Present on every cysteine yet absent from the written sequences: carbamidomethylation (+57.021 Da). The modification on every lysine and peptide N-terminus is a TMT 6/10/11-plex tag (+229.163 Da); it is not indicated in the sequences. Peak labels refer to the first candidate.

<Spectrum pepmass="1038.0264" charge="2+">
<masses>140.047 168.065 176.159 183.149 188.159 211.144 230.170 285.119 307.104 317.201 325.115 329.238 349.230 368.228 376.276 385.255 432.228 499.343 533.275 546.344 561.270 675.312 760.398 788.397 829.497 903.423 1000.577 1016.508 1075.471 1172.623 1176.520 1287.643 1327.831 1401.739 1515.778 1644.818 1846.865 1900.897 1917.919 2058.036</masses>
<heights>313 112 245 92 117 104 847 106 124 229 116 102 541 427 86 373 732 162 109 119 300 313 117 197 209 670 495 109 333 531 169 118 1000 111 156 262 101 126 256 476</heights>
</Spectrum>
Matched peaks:
internal PL-28	183.149
internal PL	211.144
cleaved tag	230.170
b1	317.201
y3-17	368.228
y3	385.255
b2	432.228
a3	533.275
b3	561.270
b4	675.312
a5	760.398
b5	788.397
b6	903.423
y9	1000.577
b8	1075.471
y11	1172.623
b9	1176.520
y12	1287.643
Best candidate: SDENLDGDTLSQSVPLR (99%)
Modifications: only the fixed ones | Calculated mass: 2074.0381 Da | Error: +0.1 ppm | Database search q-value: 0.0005 | Residues whose order the peaks leave open: G7-D8, L10-V14, P15-R17

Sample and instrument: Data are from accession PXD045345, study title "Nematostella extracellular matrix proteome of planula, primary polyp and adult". Material from Nematostella vectensis was analysed. Recorded for this sample: material: decellularized mesoglea (extracellular matrix). The digest was prepared with trypsin. Recorded on Q Exactive.